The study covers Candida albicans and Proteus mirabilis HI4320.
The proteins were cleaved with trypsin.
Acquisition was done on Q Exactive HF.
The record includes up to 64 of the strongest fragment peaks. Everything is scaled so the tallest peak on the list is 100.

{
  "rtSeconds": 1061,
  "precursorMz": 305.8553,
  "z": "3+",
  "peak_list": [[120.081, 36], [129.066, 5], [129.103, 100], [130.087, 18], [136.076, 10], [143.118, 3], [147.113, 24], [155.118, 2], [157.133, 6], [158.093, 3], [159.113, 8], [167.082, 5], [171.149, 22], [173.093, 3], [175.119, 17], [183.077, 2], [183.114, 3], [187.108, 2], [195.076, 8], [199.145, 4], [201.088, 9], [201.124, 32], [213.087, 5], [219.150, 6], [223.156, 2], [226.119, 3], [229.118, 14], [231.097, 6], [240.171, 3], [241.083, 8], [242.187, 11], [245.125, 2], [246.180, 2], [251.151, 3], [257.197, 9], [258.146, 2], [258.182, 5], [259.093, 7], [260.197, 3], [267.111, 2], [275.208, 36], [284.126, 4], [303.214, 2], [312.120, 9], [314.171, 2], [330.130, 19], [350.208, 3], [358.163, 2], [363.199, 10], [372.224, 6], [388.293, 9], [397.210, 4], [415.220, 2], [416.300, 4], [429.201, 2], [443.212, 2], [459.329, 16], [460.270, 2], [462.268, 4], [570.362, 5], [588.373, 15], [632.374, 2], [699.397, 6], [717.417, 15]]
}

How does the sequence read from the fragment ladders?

The precursor at m/z 305.8553 with charge 3+ has a neutral mass of 914.544 Da.

y-ion series, C-terminus onward, starting at 19.018 (water plus a proton):
y1 147.113: +128.095 = K
y2 275.208: +128.095 = K
y3 388.293: +113.085 = L/I
y4 459.329: +71.036 = A
y5 588.373: +129.044 = E
y6 717.417: +129.044 = E
MH+ - last y ion: 198.13 = maybe V + V

Partial sequence: (198.13 Da)EEALKK. I and L are not distinguished.

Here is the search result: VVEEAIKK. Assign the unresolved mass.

VV accounts for the 198.13 gap (calc. 198.137).
Peptide mass: 914.544 Da (calculated).

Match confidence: very strong, 99%
Interpreted peaks: y1-H2O (129.103), y1-NH3 (130.087), y1 (147.113), a2 (171.149), b2 (199.145), y2-H2O (257.197), y2-NH3 (258.182), y2 (275.208), int. EEA-H2O (312.120), int. EAI (314.171), int. EEA (330.130), y6-H2O^2 (350.208), int. VEE (358.163), y3 (388.293), int. VEEA (429.201), int. EEAI (443.212), y4 (459.329), y5-H2O (570.362), y5 (588.373), y6 (717.417)